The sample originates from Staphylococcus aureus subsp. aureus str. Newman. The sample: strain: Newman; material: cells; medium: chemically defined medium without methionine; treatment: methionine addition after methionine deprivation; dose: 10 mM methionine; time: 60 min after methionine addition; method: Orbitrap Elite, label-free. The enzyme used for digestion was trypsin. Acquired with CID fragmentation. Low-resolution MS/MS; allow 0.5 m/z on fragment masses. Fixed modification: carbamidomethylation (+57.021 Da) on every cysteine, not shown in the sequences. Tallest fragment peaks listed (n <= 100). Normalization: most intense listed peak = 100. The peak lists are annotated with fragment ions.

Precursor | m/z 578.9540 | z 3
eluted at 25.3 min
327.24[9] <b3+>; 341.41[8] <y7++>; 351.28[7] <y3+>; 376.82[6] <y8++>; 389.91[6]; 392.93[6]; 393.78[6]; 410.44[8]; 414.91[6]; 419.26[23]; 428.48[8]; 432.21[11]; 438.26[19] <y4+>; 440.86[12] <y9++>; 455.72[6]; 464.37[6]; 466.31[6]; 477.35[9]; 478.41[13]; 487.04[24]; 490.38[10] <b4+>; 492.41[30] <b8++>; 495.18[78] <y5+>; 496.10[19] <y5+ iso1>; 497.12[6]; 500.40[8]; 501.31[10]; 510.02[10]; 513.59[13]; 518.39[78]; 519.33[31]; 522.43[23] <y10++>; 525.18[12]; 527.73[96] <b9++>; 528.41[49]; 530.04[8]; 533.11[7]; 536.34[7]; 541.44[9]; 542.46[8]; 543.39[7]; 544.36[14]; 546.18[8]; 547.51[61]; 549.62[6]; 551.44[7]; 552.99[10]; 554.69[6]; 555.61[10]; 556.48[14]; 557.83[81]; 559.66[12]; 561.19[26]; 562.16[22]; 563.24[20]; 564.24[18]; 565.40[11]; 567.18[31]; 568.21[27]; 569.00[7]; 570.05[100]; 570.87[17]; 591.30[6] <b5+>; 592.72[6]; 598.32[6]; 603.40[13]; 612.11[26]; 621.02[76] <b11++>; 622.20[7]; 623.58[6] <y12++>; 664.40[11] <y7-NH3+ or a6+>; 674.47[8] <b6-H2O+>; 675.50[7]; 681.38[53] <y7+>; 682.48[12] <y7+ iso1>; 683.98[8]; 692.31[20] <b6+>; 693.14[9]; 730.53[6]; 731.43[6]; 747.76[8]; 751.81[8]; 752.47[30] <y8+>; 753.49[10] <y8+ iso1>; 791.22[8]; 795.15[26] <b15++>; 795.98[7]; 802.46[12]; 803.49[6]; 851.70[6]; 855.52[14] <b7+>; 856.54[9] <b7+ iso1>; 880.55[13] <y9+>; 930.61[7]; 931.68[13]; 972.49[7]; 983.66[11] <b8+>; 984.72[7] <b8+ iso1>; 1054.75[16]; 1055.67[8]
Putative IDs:
- RVAYTTYQAVSGSGM(+15.99)K, 99%
Mods: oxidation on M15
Calculated mass: 1733.8407 Da
Mass error: -0.3 ppm
Matched intensity: 36%
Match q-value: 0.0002
Organism: Staphylococcus aureus
Residues whose order the peaks leave open: R1-A3, V10-S11, G14-M15